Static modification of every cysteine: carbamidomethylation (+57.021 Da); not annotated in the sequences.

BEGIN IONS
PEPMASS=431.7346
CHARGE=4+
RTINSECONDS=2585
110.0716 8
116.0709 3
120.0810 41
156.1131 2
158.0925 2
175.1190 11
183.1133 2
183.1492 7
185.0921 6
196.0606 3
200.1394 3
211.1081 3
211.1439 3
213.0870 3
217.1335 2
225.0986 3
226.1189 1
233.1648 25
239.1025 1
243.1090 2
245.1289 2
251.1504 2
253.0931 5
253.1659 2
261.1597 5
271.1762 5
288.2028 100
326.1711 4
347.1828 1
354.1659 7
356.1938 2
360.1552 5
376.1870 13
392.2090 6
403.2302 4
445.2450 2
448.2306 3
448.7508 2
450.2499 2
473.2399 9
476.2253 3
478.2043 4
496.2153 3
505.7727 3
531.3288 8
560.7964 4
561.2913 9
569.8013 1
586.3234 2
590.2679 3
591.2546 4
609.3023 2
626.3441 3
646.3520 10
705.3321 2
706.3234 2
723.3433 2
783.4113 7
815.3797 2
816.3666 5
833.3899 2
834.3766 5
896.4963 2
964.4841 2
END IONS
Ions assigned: y1 (175.1190); y2 (288.2028); y3 (403.2302); y4 (531.3288); y5 (646.3520); y6 (783.4113); y6^2 (392.2090); y7 (896.4963); y7^2 (448.7508); y8^2 (505.7727); y9^2 (569.8013); y10^2 (626.3441); y11^3 (450.2499); b2 (261.1597); b3 (376.1870); b4 (473.2399); b5 (586.3234); y1-NH3 (158.0925); y2-NH3 (271.1762); y9-H2O^2 (560.7964); y9-NH3^2 (561.2913); a2 (233.1648); a4 (445.2450); internal PL-CO (183.1492); internal DP-CO (185.0921); internal PL (211.1439); internal DP (213.0870); internal HD-CO (225.0986); internal QN (243.1090); internal LH (251.1504); internal HD (253.0931); internal IDP (326.1711); internal LQN (356.1938); internal HDKD (496.2153); imm H (110.0716); imm F (120.0810)
Peptide: FIDPLQNLHDKDLR
Estimated probability: 0.99
Elemental formula: C77H122N22O23
Precursor mass error: +2.3 ppm
Matched intensity: 81%
Backbone bonds with an ion: 12 of 13
From protein: Endophilin-A1 (SH3GL2, Q99962)
Position in protein: 139-152
Observed mass: 1722.909 Da
Stretches of unproven order: F1-I2

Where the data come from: Organism(s): Homo sapiens. Peptides were fragmented with HCD.